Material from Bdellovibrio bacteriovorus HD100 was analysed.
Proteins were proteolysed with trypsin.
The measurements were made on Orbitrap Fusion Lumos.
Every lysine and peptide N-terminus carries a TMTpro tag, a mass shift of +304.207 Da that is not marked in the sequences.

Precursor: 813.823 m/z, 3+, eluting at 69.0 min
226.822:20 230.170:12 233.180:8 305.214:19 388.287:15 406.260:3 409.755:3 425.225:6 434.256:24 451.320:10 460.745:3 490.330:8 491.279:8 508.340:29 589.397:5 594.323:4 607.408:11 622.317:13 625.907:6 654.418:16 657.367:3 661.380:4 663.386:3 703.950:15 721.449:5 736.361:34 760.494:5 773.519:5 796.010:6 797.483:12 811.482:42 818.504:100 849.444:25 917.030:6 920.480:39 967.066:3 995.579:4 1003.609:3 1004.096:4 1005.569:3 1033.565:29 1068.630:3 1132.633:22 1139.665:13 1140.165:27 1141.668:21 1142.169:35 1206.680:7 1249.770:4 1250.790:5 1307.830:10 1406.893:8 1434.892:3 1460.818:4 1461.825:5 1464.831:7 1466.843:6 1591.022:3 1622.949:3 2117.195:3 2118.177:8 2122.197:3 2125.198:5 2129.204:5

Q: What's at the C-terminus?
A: Lysine, symbol K.

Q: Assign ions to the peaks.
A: 451.32 = y1 | 508.34 = y2 | 607.41 = y3 | 721.45 = y4 | 818.50 = y5 | 409.76 = y5(2+) | 625.91 = y6(2+) | 1307.83 = y7 | 654.42 = y7(2+) | 1406.89 = y8 | 703.95 = y8(2+) | 760.49 = y9(2+) | 1591.02 = y10 | 796.01 = y10(2+) | 1003.61 = y14(2+) | 434.26 = b1 | 491.28 = b2 | 622.32 = b3 | 736.36 = b4 | 849.44 = b5 | 920.48 = b6 | 1033.57 = b7 | 1132.63 = b8 | 811.48 = b10(2+) | 917.03 = b12(2+) | 490.33 = y2-H2O | 589.40 = y3-H2O | 406.26 = a1 | 594.32 = a3 | 1005.57 = a7 | 305.21 = tag ion

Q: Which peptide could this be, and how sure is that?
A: {"EGMNIAIVGKPNVGK": "99%"}

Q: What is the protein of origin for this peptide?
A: GTPase Der (engA, Q6MLR3), residues 179 to 193.